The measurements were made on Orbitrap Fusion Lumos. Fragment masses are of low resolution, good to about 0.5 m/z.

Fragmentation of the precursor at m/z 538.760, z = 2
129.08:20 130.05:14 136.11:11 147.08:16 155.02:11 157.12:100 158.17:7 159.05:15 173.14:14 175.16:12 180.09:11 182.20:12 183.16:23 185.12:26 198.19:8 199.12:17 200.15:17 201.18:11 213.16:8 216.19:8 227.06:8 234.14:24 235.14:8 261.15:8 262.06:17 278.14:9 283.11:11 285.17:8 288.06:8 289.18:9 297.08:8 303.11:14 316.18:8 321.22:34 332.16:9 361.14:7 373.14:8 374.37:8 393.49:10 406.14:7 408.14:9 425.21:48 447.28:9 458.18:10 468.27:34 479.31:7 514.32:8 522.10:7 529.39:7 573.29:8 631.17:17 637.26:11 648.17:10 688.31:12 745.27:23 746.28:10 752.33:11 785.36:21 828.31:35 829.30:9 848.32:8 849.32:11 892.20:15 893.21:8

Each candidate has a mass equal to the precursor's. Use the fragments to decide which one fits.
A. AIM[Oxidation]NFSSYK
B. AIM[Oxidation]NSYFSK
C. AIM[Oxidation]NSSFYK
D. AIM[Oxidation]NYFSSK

AIM[Oxidation]NYFSSK, candidate D. A count of matched b and y ions gives 8 for A, 9 for B, 8 for C and 11 for D.

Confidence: 99%
Annotation: {"a2": 157.12, "y4": 468.27, "y3": 321.22, "b2": 185.12, "y2": 234.14, "y6": 745.27, "y1-H2O": 129.08, "y5": 631.17, "y1": 147.08, "y3-H2O": 303.11, "Imm-Y": 136.11, "y6 isotope": 746.28, "b3": 332.16, "y5²⁺": 316.18, "y6²⁺": 373.14, "y2-H2O": 216.19}